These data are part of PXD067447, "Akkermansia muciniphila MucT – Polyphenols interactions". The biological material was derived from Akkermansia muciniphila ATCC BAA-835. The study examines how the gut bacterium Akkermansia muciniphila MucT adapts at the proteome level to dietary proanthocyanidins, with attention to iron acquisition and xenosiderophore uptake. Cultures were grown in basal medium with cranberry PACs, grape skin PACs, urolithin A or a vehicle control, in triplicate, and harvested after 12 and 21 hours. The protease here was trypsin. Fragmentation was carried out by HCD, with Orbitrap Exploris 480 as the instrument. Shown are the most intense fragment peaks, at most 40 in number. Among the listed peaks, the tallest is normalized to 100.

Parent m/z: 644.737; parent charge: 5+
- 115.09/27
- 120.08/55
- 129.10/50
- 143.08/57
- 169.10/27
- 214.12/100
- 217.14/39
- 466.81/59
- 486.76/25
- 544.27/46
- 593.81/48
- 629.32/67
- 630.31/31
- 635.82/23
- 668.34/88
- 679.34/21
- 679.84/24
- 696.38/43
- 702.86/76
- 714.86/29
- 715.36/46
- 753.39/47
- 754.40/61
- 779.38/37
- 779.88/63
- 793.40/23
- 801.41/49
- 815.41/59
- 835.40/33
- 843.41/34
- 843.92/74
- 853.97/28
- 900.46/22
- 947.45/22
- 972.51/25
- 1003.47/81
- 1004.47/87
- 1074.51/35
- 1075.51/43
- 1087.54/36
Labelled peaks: 120.08 immonium F, 129.10 y1-H2O, 214.12 b2, 486.76 y9++, 544.27 y10++, 593.81 y11++, 629.32 y12++, 635.82 b11-NH3++, 679.34 b12-NH3++, 679.84 b12-NH3++ 13C, 702.86 y13++, 753.39 y14++, 801.41 b14++, 972.51 y9, 1087.54 y10
Peptide call: VNLKPTEFDKDSINITFAVDGGELSRPEK
Reliability: 0.90
Formula: C142H227N37O48 | Matched intensity: 38% | Cleavages seen: 8 of 28 | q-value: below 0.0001 | Source protein: Peptidase M16 domain protein (Amuc_0576, B2UPD6) | Species: Akkermansia muciniphila
Probably co-isolated: AAAAGMFPGGYFK (2+, m/z 644.32): 143.08 b2, 668.34 y6, 815.41 y7, 1003.47 y9, 1074.51 y10